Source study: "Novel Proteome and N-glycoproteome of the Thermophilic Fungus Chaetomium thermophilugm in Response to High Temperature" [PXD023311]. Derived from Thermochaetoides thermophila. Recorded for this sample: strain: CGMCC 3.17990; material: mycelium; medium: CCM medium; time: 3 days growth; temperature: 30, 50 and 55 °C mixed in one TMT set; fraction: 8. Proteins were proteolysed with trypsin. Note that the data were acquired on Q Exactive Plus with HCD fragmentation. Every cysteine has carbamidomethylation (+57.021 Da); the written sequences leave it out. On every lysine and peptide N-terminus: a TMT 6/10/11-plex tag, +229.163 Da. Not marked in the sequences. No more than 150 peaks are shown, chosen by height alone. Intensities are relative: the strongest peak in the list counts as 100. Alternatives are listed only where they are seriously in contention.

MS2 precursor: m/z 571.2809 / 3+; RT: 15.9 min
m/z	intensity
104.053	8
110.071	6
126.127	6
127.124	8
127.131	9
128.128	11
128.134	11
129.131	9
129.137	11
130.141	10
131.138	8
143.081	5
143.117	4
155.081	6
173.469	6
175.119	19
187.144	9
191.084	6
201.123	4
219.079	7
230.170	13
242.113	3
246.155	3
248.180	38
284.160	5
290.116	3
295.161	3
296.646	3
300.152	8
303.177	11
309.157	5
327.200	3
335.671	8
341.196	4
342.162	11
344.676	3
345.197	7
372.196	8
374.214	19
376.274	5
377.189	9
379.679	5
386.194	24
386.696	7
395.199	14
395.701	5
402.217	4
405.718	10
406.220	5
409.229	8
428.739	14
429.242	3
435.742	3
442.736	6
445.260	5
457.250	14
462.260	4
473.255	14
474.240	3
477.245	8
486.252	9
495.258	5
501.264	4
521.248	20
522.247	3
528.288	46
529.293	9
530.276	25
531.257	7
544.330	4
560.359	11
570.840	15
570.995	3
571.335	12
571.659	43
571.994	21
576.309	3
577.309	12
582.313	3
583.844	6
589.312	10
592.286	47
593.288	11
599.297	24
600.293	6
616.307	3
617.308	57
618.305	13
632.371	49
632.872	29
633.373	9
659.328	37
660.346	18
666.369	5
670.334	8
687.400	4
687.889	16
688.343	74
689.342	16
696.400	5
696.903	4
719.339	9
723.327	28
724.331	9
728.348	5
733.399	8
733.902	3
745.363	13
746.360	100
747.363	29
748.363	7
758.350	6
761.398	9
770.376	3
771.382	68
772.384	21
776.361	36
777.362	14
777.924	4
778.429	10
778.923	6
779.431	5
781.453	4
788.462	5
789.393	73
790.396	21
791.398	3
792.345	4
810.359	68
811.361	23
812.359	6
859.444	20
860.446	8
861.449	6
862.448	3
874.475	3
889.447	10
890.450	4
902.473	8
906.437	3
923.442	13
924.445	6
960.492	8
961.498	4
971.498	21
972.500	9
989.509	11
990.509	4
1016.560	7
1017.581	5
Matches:
#1 DGAGSATLSMAM(+15.99)AGAR: very strong
Mods: oxidation on M12; Monoisotopic mass: 1710.8232 Da; Error: -1.4 ppm; Bond coverage: 15 of 15; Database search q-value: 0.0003; Protein: Malate dehydrogenase (CTHT_0032190, G0S4Z3); Species: Chaetomium thermophilum; Order taken from the database: none
Interpreted peaks: y8-CH4SO at 746.360, b6 at 688.343, b7 at 789.393, y8 at 810.359, b7-H2O at 771.382, b5 at 617.308, y6 at 592.286, y6-CH4SO at 528.288, y7-CH4SO at 659.328, y8-CH4SO+i at 747.363, y7 at 723.327, b4 at 530.276, b5-H2O at 599.297, y8+i at 811.361, b7+i at 790.396, b9-H2O at 971.498, b7-H2O+i at 772.384, y9-CH4SO at 859.444, y5 at 521.248, y1 at 175.119, y4 at 374.214, a6 at 660.346, b6+i at 689.342, b3 at 473.255, y5-CH4SO at 457.250, y9 at 923.442, tag ion at 230.170, y6+i at 593.288, reporter ion at 128.128, reporter ion at 128.134, reporter ion at 129.137, b9 at 989.509, y3 at 303.177, reporter ion at 130.141, a5 at 589.312, y7+i at 724.331, a7 at 761.398, reporter ion at 129.131, reporter ion at 127.131, y6-CH4SO+i at 529.293, b9-H2O+i at 972.500, b8 at 902.473, y10-CH4SO at 960.492, y9-CH4SO+i at 860.446, immonium M at 104.053, b6-H2O at 670.334, reporter ion at 131.138, reporter ion at 127.124, y8-CH4SO+2i at 748.363, int(SM) at 219.079, b1 at 345.197, int(SM-CO) at 191.084, y9-CH4SO+2i at 861.449, y9+i at 924.445, y8+2i at 812.359, reporter ion at 126.127, a3 at 445.260, b9+i at 990.509, y10-CH4SO+i at 961.498, y8-H2O at 792.345, b2 at 402.217, int(LS) at 201.123, y2 at 246.155, b7+2i at 791.398, y9-CH4SO+3i at 862.448, y5+i at 522.247, int(SMA) at 290.116, y6(2+) at 296.646